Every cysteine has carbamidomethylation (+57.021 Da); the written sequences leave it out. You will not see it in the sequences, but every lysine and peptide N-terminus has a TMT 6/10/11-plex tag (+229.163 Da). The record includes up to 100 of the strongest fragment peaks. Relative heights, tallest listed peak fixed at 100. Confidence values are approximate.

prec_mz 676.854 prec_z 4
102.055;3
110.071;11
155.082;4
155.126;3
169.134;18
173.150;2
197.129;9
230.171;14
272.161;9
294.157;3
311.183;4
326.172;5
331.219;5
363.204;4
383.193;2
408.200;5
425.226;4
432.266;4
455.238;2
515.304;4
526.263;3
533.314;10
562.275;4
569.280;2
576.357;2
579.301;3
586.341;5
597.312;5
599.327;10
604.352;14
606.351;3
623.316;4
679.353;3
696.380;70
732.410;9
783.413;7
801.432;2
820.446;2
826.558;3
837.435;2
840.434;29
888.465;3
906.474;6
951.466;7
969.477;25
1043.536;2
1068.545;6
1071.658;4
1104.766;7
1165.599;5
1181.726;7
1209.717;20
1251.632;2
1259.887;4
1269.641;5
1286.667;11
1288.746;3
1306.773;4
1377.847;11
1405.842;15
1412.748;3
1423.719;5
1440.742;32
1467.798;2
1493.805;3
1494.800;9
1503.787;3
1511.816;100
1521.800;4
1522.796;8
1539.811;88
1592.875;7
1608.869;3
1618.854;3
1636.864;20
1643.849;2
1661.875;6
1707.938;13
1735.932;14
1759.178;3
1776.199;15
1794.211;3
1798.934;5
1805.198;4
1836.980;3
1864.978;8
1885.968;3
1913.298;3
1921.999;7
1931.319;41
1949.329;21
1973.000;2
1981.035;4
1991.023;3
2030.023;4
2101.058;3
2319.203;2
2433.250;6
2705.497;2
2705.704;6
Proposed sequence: TTTAAGSSHSRPGVPVEGSPGRNPGV (prob. 0.99)
Calculated mass: 2703.3891 Da; Cleavages seen: 20 of 25; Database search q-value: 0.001; From protein: Metal transporter CNNM3 (CNNM3, Q8NE01); Protein positions: 682-707; Order not fixed by the main ion series: S10-R11, P12-G13, G21-R22, P24-V26
Peak annotations: a14 = 1511.816, b14 = 1539.811, y7 = 696.380, b13 = 1440.742, y9 = 840.434, y10 = 969.477, b15 = 1636.864, internal-VP-CO = 169.134, b4 = 604.352, intact tag = 230.171, b16 = 1735.932, a16 = 1707.938, H immonium = 110.071, b11 = 1286.667, b3 = 533.314, y6 = 599.327, b6 = 732.410, y3 = 272.161, internal-VP = 197.129, b17 = 1864.978, b14-NH3 = 1522.796, y8 = 783.413, b18 = 1921.999, y10-H2O = 951.466, y17 = 1661.875, b23 = 2433.250, y11 = 1068.545, b8 = 906.474, b4-H2O = 586.341, b13-NH3 = 1423.719, b11-NH3 = 1269.641, internal-PVE = 326.172, y12 = 1165.599, b1 = 331.219, y18 = 1798.934, internal-PGRN = 425.226, internal-PG = 155.082, b3-H2O = 515.304, b2 = 432.266, y21 = 2030.023, b14-H2O = 1521.800, internal-RPG = 311.183, y7-NH3 = 679.353, a17 = 1836.980, internal-PGRNPG = 579.301, b19-H2O = 1991.023, a15 = 1608.869, E immonium = 102.055, a13 = 1412.748, b15-H2O = 1618.854, y19 = 1885.968, y11-NH3++ = 526.263, b8-H2O = 888.465, y22 = 2101.058, y20 = 1973.000, internal-PVEG = 383.193, a4 = 576.357, b7-H2O = 801.432, b9 = 1043.536, b22 = 2319.203

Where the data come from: Derived from Homo sapiens. Recorded for this sample: strain: iPSC line with NKX2-1 GFP and SFTPC tdTomato reporters; material: iPSC-derived alveolar epithelial type 2 cells; genotype: doxycycline-inducible KRAS G12D in AAVS1; extract: whole proteome; tmt mix: doxycycline vs vehicle. Protease used: trypsin. Measured on Q Exactive HF-X. Where isotope peaks gave a fragment's charge, it was converted to its singly charged m/z.